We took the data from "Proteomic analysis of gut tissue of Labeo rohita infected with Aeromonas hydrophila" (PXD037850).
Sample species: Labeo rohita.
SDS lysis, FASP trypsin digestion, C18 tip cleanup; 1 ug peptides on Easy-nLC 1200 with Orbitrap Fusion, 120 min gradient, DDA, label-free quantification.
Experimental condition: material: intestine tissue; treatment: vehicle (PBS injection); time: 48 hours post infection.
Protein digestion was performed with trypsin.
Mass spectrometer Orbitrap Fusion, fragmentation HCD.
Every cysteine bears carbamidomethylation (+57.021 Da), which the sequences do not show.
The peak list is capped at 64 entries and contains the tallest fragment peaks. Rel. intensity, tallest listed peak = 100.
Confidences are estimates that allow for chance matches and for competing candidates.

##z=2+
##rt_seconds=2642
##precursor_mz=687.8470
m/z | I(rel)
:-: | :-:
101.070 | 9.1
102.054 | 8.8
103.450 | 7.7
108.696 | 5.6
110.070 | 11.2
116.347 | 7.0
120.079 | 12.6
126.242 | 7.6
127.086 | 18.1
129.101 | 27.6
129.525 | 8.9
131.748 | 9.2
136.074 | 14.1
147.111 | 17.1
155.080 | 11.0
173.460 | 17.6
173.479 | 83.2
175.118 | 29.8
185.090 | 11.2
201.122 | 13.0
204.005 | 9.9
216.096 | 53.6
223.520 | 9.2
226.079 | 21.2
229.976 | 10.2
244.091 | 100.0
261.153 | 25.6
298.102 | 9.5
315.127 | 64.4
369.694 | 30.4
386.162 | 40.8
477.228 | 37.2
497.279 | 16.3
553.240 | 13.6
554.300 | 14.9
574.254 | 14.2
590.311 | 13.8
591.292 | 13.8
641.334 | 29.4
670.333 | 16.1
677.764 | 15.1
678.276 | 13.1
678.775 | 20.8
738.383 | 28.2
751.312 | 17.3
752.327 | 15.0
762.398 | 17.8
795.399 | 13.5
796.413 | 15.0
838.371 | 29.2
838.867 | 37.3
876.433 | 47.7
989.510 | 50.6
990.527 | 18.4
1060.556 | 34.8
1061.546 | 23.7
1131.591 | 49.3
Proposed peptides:
* NEAALNTALSENK, 0.99
Calculated mass: 1373.6787 Da
Error: +0.6 ppm
Intensity explained: 48%
Cleavages seen: 9 of 12
Measured neutral mass: 1373.679 Da
Ion assignments: imm. E = 102.05, y1-H2O = 129.10, y1 = 147.11, LS internal = 201.12, a2 = 216.10, b2-H2O = 226.08, b2 = 244.09, y2 = 261.15, b3-NH3 = 298.10, b3 = 315.13, b4 = 386.16, y4 = 477.23, y5 = 590.31, y7 = 762.40, y8 = 876.43, y9 = 989.51, y10 = 1060.56, y11 = 1131.59